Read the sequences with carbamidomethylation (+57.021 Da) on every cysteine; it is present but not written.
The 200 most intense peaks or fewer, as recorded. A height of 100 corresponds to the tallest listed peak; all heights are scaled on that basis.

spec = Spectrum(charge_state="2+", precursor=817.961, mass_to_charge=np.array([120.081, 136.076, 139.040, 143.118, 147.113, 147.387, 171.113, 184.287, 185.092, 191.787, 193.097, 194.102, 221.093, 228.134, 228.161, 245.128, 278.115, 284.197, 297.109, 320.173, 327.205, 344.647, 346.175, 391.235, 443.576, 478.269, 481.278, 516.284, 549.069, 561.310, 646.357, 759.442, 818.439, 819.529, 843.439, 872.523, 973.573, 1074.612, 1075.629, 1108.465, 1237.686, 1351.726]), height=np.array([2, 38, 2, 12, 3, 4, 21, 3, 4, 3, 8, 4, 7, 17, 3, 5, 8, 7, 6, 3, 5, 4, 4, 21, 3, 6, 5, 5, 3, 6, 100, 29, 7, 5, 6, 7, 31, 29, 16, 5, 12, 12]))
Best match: AVINYTTIIPASPFK, probability 99%
Formula: C78H123N17O21; Monoisotopic mass: 1633.9079 Da; Matched intensity: 77%; Bonds covered: 11 of 14; Taxon: Trichoplusia ni; Neutral mass: 1633.907 Da; Stretches of unproven order: A1-V2, P10-A11, P13-F14
Peak identities:
- 147.11: y1 +K
- 391.24: y3 +PF
- 478.27: y4 +S
- 646.36: y6 +PA
- 759.44: y7 +I
- 872.52: y8 +I
- 973.57: y9 +T
- 1074.61: y10 +T
- 1237.69: y11 +Y
- 1351.73: y12 +N
- 171.11: b2 +AV
- 284.20: b3 +I
- 143.12: a2
- 185.09: int(SP)
- 228.13: int(IN)
- 245.13: int(PF)
- 278.12: int(NY)
- 327.21: int(VIN)
- 120.08: Imm-F
- 136.08: Imm-Y

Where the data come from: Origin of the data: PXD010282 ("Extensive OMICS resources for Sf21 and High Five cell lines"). Organisms in this study: Spodoptera frugiperda and Trichoplusia ni. Recorded for this sample: strain: High Five; material: cells; extract: tryptic peptides, high pH reversed-phase prefractionated; method: MaxQuant Andromeda peak list, HCD FTMS. Protease used: trypsin. The peak lists were processed by MaxQuant, which moves fragments of known charge to their 1+ m/z.